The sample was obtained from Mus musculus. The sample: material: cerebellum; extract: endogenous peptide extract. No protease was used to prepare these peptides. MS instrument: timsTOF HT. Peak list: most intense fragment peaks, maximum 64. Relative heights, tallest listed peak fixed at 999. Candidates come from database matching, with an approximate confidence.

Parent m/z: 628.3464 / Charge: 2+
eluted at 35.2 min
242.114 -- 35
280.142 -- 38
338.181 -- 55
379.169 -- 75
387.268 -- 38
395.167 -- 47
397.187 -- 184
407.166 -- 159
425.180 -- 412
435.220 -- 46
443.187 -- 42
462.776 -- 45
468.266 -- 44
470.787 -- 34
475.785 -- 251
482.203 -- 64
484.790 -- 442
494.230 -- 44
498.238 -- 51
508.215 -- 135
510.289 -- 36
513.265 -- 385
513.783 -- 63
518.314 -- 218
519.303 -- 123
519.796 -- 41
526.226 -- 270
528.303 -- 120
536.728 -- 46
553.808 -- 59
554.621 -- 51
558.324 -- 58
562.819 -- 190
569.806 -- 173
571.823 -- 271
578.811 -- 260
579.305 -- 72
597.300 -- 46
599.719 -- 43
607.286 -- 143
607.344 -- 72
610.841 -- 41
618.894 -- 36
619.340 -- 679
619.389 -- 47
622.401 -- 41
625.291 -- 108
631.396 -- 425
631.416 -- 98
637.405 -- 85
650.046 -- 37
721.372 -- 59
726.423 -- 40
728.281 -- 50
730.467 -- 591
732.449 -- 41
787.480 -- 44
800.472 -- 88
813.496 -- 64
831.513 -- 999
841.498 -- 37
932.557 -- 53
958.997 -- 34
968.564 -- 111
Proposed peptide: [+42.0106]-ASSHTVLMRLV, probability 99%
Molecular formula: C54H94N16O16S; Theoretical neutral mass: 1254.6754 Da; Cleavages seen: 10 of 10; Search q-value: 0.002; From protein: 3'(2'),5'-bisphosphate nucleotidase 1 (Bpnt1, Q9Z0S1); Location: 2-12; Protein's organism: Mus musculus; Observed mass: 1254.678 Da; Order taken from the database: none
Fragment ions:
242.114 -- 35 "n/a"
280.142 -- 38 "n/a"
338.181 -- 55 "int(HTV)"
379.169 -- 75 "n/a"
387.268 -- 38 "y3"
395.167 -- 47 "n/a"
397.187 -- 184 "n/a"
407.166 -- 159 "b4-H2O"
425.180 -- 412 "b4"
435.220 -- 46 "b8++"
443.187 -- 42 "n/a"
462.776 -- 45 "n/a"
468.266 -- 44 "n/a"
470.787 -- 34 "n/a"
475.785 -- 251 "y8-H2O++"
482.203 -- 64 "n/a"
484.790 -- 442 "y8++"
494.230 -- 44 "n/a"
498.238 -- 51 "n/a"
508.215 -- 135 "b5-H2O"
510.289 -- 36 "n/a"
513.265 -- 385 "b9++"
513.783 -- 63 "n/a"
518.314 -- 218 "y4"
519.303 -- 123 "y9-H2O++"
519.796 -- 41 "y9-NH3++"
526.226 -- 270 "b5"
528.303 -- 120 "y9++"
536.728 -- 46 "n/a"
553.808 -- 59 "n/a"
554.621 -- 51 "n/a"
558.324 -- 58 "n/a"
562.819 -- 190 "y10-H2O++"
569.806 -- 173 "b10++"
571.823 -- 271 "y10++"
578.811 -- 260 "n/a"
579.305 -- 72 "n/a"
597.300 -- 46 "a6"
599.719 -- 43 "n/a"
607.286 -- 143 "b6-H2O"
607.344 -- 72 "n/a"
610.841 -- 41 "n/a"
618.894 -- 36 "n/a"
619.340 -- 679 "parent-H2O++"
619.389 -- 47 "n/a"
622.401 -- 41 "n/a"
625.291 -- 108 "b6"
631.396 -- 425 "y5"
631.416 -- 98 "n/a"
637.405 -- 85 "n/a"
650.046 -- 37 "n/a"
721.372 -- 59 "n/a"
726.423 -- 40 "n/a"
728.281 -- 50 "n/a"
730.467 -- 591 "y6"
732.449 -- 41 "n/a"
787.480 -- 44 "n/a"
800.472 -- 88 "n/a"
813.496 -- 64 "y7-H2O"
831.513 -- 999 "y7"
841.498 -- 37 "n/a"
932.557 -- 53 "n/a"
958.997 -- 34 "n/a"
968.564 -- 111 "y8"